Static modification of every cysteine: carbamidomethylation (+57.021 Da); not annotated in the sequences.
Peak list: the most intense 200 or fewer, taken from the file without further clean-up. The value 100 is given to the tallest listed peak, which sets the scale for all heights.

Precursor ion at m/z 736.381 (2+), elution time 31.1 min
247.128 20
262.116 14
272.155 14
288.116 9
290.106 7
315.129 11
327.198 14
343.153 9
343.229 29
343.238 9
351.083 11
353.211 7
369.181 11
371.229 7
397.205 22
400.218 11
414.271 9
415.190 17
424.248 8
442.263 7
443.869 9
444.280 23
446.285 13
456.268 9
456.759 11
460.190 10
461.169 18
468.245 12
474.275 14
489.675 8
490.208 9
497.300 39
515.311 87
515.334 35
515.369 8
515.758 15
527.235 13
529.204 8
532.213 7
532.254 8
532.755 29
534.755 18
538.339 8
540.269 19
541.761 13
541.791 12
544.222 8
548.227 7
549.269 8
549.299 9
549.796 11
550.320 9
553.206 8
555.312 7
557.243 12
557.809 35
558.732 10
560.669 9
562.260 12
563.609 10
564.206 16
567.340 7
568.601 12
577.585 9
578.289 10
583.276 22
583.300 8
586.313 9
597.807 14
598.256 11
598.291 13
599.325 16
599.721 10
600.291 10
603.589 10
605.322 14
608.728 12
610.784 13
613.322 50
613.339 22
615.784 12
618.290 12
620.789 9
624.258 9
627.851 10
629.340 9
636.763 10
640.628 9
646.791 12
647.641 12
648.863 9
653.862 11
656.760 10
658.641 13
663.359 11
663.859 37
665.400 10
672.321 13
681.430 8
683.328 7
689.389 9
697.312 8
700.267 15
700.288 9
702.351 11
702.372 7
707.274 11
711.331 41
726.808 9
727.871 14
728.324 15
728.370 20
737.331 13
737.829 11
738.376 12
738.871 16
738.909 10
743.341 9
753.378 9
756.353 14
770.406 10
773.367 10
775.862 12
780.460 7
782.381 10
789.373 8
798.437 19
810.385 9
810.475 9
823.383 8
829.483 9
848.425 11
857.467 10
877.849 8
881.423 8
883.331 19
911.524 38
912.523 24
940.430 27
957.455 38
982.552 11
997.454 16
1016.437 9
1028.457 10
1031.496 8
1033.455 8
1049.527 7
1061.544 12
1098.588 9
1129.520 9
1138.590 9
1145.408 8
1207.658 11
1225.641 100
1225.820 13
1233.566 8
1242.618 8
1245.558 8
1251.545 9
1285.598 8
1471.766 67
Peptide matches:
#1 TKLTAPADLADQVE [99%]
PTMs: none
Molecular formula: C63H106N16O24
Monoisotopic mass: 1470.7566 Da
Matched intensity: 32%
Species: Caulobacter vibrioides
Precursor neutral mass: 1470.747 Da
Cleavage: one end was not made by the enzyme
Residues the ladder does not order: T1-K2, P6-A7, V13-E14
Fragment assignments: y(2) (247.128), y(4) (490.208), y(7) (789.373), y(9) (957.455), y(11) (1129.520), y(12) (1242.618), b(3) (343.238), b(4) (444.280), b(5) (515.311), b(8) (798.437), b(9) (911.524), b(9)++ (456.268), b(10) (982.552), b(11)++ (549.299), b(12) (1225.641), b(12)++ (613.322), y(5)-NH3 (544.222), y(9)-NH3 (940.430), b(5)-H2O (497.300), b(7)-H2O (665.400), b(13)-H2O++ (653.862), precursor-NH3++ (727.871), precursor (1471.766), internal-ADQ (315.129), internal-PADL (397.205), internal-KLTA (414.271), internal-PADLA (468.245), b(11)++ isotope (549.796), precursor-NH3++ isotope (728.370), b(9) isotope (912.523)

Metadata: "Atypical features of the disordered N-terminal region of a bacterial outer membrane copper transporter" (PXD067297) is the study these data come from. The specimen is from Caulobacter vibrioides NA1000. Conditions of this sample: strain: NA1000; medium: PYE. The proteins underwent trypsin digestion. For these measurements the instrument was timsTOF Pro.